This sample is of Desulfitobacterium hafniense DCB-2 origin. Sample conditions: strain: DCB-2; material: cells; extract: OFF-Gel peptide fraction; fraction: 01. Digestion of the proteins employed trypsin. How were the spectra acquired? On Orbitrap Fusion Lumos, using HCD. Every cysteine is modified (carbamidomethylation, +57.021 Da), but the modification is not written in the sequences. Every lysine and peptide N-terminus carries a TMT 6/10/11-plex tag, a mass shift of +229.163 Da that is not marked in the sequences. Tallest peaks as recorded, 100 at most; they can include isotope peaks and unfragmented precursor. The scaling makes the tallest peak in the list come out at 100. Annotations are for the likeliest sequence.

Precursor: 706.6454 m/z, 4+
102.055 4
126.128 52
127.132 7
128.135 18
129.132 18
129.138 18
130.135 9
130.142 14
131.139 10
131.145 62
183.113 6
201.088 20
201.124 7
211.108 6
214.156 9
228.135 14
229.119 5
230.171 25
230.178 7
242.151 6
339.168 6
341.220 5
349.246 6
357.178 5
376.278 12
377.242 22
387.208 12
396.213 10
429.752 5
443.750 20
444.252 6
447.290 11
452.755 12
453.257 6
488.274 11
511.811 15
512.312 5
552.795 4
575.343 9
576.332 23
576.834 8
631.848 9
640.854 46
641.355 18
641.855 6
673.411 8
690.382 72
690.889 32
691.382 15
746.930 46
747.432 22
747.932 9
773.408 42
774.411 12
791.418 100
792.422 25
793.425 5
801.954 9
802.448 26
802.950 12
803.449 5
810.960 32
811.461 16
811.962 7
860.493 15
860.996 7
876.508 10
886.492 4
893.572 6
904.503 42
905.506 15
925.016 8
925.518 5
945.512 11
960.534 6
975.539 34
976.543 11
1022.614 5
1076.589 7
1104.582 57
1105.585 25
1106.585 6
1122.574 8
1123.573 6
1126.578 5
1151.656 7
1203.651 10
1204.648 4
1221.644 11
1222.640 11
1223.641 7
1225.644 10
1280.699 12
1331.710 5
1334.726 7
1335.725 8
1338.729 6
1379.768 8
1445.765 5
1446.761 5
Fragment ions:
376.278,y1
893.572,y3
447.290,y3++
1022.614,y4
511.811,y4++
1151.656,y5
576.332,y5++
1280.699,y6
640.854,y6++
1379.768,y7
690.382,y7++
746.930,y8++
810.960,y9++
860.493,y10++
925.016,y11++
960.534,y12++
377.242,b1
575.343,b3
791.418,b5
904.503,b6
975.539,b7
1104.582,b8
1203.651,b9
1331.710,b10
631.848,y6-H2O++
801.954,y9-H2O++
802.448,y9-NH3++
773.408,b5-H2O
886.492,b6-H2O
349.246,a1
876.508,a6
1076.589,a8
201.088,internal AE
201.124,internal EV-CO
211.108,internal EV-H2O
214.156,internal QL-CO
228.135,internal VQ
229.119,internal EV
242.151,internal QL
339.168,internal EVQ-H2O
341.220,internal VQL
357.178,internal EVQ
102.055,imm. E
230.171,cleaved tag
126.128,reporter
127.132,reporter
128.135,reporter
129.132,reporter
129.138,reporter
130.135,reporter
130.142,reporter
131.139,reporter
131.145,reporter
512.312,y4++ iso1
576.834,y5++ iso1
641.355,y6++ iso1
641.855,y6++ iso2
690.889,y7++ iso1
747.432,y8++ iso1
747.932,y8++ iso2
774.411,b5-H2O iso1
792.422,b5 iso1
793.425,b5 iso2
802.950,y9-NH3++ iso1
803.449,y9-NH3++ iso2
811.461,y9++ iso1
811.962,y9++ iso2
860.996,y10++ iso1
905.506,b6 iso1
925.518,y11++ iso1
976.543,b7 iso1
1105.585,b8 iso1
1106.585,b8 iso2
1204.648,b9 iso1
Best match: FPTDTLAEVQLVEEECKK
Estimated confidence: very high, 99%
Mods: only the fixed ones
Calculated mass: 2822.5344 Da
Matched intensity: 85%
Backbone bonds with an ion: 14 of 17
Protein match: Formate--tetrahydrofolate ligase 2 (fhs2, Q24ZZ8)
Residues: 384-401
Order not shown by the fragments: P2-T3, D4-T5, C16-K17